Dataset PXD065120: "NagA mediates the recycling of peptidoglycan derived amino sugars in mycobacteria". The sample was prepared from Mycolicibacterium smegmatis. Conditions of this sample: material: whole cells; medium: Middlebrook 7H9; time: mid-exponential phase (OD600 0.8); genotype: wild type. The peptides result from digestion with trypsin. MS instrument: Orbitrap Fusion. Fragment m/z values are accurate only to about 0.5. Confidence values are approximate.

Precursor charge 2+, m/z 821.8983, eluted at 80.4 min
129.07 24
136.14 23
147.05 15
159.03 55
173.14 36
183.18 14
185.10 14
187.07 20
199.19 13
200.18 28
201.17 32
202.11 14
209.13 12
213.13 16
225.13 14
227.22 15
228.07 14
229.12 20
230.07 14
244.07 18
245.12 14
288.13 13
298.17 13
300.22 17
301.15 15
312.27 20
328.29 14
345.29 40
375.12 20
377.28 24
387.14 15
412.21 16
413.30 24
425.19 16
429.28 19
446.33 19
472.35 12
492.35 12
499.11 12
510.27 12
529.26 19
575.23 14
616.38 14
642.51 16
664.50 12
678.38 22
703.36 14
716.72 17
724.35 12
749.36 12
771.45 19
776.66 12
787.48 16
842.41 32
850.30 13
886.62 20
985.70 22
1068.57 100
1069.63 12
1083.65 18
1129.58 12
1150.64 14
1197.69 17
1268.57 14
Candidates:
1. GMWAEPEPATLDGLR (0.90)
Modified residues: none | Formula: C72H111N19O23S | Precursor error: -0.0 ppm | Intensity explained: 28% | Protein match: Cobaltochelatase, CobN subunit (cobN, A0QZ17) | Position in protein: 1185-1199 | Species: Mycolicibacterium smegmatis | Measured neutral mass: 1641.782 Da | Order not shown by the fragments: G1-W3, P6-E7, P8-D12, L14-R15
Fragment matches: 1068.57 = y10, 159.03 = imm. W, 345.29 = y3, 842.41 = y8, 375.12 = b3, 446.33 = b4, 1197.69 = y11, 1268.57 = y12, 575.23 = b5, 328.29 = y3-NH3, 288.13 = y2, 1069.63 = y10 M+1